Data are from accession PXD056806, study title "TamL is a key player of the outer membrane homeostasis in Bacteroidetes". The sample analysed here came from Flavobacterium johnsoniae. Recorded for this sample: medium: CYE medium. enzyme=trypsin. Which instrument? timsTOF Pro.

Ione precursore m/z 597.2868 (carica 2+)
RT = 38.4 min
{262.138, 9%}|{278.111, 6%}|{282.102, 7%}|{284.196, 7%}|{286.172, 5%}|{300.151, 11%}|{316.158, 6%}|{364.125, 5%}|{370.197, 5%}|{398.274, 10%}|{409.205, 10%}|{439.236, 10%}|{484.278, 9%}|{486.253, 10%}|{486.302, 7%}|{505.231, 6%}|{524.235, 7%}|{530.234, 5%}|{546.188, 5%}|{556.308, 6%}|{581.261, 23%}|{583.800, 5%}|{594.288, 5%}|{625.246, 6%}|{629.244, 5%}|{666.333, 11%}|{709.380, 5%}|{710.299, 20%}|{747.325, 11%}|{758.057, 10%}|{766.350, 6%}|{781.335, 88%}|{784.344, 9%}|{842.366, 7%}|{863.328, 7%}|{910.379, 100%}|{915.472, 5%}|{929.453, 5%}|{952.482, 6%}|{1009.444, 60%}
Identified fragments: 262.138 y2 +DK, 409.205 y3 +F, 524.235 y4 +D, 581.261 y5 +G, 710.299 y6 +E, 781.335 y7 +A, 910.379 y8 +E, 1009.444 y9 +V, 505.231 y9^2, 284.196 b3 +ALV, 484.278 b5 +EA
Sequence: ALVEAEGDFDK 99%
Modifications: none
Chemical formula: C52H80N12O20
Calculated mass: 1192.5612 Da
Mass error: -1.8 ppm
Share of listed intensity explained: 63%
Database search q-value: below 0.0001
Protein: Elongation factor Ts (tsf, A5FJI4)
Residues: 26-36
Observed mass: 1192.559 Da
Order taken from the database: A1-L2, D10-K11